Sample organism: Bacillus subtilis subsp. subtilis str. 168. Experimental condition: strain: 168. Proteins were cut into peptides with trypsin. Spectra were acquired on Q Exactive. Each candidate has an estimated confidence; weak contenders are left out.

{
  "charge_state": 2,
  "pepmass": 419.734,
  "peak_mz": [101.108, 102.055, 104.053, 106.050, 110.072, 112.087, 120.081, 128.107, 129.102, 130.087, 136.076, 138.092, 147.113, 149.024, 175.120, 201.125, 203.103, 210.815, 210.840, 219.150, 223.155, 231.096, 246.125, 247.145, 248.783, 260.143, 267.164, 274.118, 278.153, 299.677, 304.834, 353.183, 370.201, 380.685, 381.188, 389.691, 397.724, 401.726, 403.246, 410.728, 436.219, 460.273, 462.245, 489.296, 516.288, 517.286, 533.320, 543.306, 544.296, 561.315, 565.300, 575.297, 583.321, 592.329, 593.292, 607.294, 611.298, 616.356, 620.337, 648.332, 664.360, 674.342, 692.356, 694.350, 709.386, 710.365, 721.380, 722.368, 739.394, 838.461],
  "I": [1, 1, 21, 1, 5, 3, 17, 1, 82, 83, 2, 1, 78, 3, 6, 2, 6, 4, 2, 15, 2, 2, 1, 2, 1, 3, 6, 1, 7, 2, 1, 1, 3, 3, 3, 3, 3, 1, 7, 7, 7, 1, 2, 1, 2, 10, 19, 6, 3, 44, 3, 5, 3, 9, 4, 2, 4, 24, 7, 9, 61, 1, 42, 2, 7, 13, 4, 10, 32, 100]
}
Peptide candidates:
#1 VFRGTMK (0.99)
Mods: none | Chemical formula: C37H63N11O9S | From protein: Large ribosomal subunit assembly factor BipA (bipA, O07631) | Protein positions: 228-234 | Species: Bacillus subtilis | Observed mass: 837.453 Da | Order taken from the database: none
Identified fragments: 838.461 is parent; 130.087 is y1-NH3; 129.102 is y1-H2O; 147.113 is y1; 664.360 is a6; 561.315 is b5; 692.356 is b6; 739.394 is y6; 104.053 is imm M; 533.320 is a5; 120.081 is imm F; 219.150 is a2; 722.368 is y6-NH3; 592.329 is y5; 278.153 is y2; 410.728 is parent-H2O(2+); 403.246 is b3; 436.219 is y4; 543.306 is b5-H2O; 575.297 is y5-NH3; 721.380 is y6-H2O; 370.201 is y6(2+); 544.296 is b5-NH3; 112.087 is imm R-NH3; 260.143 is y2-H2O; 247.145 is b2; 462.245 is int(FRGT); 674.342 is b6-H2O; 460.273 is b4; 101.108 is imm K